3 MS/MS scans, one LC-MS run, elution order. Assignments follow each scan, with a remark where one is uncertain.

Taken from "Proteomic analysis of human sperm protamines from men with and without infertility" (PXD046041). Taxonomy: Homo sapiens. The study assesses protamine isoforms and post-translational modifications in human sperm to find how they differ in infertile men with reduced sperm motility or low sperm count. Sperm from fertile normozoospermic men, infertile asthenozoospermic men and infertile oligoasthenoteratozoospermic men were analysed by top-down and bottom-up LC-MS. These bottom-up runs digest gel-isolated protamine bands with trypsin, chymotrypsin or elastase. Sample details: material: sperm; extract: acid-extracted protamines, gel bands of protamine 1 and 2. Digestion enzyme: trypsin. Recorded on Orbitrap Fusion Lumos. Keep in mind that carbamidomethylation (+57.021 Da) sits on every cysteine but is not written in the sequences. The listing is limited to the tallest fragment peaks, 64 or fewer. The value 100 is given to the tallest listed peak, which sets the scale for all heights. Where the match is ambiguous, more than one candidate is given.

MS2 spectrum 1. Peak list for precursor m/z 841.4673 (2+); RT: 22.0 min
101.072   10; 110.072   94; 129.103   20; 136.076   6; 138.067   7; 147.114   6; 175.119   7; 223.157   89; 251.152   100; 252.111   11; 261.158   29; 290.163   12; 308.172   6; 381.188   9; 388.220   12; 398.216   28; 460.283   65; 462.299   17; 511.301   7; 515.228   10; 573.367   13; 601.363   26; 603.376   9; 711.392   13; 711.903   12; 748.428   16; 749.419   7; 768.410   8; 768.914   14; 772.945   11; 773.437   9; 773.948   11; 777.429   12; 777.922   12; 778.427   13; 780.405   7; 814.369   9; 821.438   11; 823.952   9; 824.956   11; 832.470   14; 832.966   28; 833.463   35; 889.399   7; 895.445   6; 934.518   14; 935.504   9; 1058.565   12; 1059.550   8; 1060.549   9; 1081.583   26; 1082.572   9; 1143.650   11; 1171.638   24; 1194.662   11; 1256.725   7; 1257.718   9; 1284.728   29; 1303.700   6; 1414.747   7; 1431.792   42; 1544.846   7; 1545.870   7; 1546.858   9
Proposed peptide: no peptide assigned

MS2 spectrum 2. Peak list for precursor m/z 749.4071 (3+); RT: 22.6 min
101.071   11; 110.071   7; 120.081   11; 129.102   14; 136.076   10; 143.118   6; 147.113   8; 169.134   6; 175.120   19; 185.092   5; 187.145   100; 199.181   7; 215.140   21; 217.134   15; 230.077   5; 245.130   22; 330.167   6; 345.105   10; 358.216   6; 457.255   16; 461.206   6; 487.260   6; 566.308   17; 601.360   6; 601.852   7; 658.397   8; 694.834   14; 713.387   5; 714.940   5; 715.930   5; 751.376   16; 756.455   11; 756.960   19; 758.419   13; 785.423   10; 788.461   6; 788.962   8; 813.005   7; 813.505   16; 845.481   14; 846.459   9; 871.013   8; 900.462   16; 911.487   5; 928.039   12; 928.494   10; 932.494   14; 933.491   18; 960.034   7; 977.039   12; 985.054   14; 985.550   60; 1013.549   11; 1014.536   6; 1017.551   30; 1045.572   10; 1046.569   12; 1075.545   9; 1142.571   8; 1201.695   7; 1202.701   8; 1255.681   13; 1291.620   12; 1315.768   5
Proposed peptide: none found

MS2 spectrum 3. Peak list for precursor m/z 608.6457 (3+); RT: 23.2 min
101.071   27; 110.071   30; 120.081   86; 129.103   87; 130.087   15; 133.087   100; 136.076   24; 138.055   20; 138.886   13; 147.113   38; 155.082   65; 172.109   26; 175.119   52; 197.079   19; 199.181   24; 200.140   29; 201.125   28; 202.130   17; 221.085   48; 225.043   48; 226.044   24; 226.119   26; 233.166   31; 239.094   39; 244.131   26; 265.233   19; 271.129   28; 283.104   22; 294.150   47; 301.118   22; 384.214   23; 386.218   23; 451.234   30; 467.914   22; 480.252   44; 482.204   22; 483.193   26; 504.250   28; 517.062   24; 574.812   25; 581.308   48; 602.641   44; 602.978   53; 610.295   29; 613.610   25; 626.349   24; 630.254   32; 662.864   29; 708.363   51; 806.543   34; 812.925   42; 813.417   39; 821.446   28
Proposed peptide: none found